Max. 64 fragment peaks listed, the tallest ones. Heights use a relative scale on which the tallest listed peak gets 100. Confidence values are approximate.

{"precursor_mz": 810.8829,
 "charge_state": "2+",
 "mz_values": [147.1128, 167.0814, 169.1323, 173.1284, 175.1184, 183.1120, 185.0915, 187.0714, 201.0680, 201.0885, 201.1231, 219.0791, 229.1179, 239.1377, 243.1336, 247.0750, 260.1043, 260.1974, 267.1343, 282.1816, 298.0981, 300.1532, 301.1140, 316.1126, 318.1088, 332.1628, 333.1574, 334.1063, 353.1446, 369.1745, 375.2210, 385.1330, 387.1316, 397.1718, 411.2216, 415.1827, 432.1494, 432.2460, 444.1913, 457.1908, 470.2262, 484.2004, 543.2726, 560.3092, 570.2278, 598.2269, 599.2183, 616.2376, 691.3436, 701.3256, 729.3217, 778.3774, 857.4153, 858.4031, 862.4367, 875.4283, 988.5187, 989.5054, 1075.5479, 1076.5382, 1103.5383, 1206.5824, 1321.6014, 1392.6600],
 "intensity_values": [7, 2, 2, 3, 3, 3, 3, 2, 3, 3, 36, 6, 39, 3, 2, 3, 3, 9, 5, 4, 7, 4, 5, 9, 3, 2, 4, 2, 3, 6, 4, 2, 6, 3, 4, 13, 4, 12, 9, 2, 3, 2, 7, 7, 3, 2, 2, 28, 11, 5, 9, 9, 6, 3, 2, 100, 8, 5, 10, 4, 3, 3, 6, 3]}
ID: VEADMSLPSMQGDLK 99%
Modified residues: none
Calculated mass: 1619.7535 Da
Mass error: -1.4 ppm
Matched intensity: 78%
Bonds covered: 13 of 14
Source protein: Protein AHNAK2 (AHNAK2, Q8IVF2)
Protein's organism: Homo sapiens
Peak annotations:
y1: 147.1128
y2: 260.1974
y3: 375.2210
y4: 432.2460
y5: 560.3092
y6: 691.3436
y7: 778.3774
y8: 875.4283
y9: 988.5187
y10: 1075.5479
y11: 1206.5824
y12: 1321.6014
y13: 1392.6600
b2: 229.1179
b3: 300.1532
b4: 415.1827
y5-NH3: 543.2726
y8-H2O: 857.4153
y8-NH3: 858.4031
b4-H2O: 397.1718
a2: 201.1231
int PS-H2O: 167.0814
int PS: 185.0915
int AD: 187.0714
int MS-H2O: 201.0680
int EA: 201.0885
int MS: 219.0791
int DM: 247.0750
int MQ: 260.1043
int QGD: 301.1140
int EAD: 316.1126
int MSL: 332.1628
int DMS: 334.1063
int PSMQ: 444.1913
int PSMQGD: 616.2376

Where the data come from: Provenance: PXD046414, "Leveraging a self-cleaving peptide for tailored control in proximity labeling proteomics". This one is from Homo sapiens. Experimental condition: material: cells; extract: streptavidin pull-down of biotinylated proteins. Enzymatic digestion was performed using trypsin. Measured on Q Exactive HF. Fragments with a clear isotope pattern were recalculated as singly charged ions.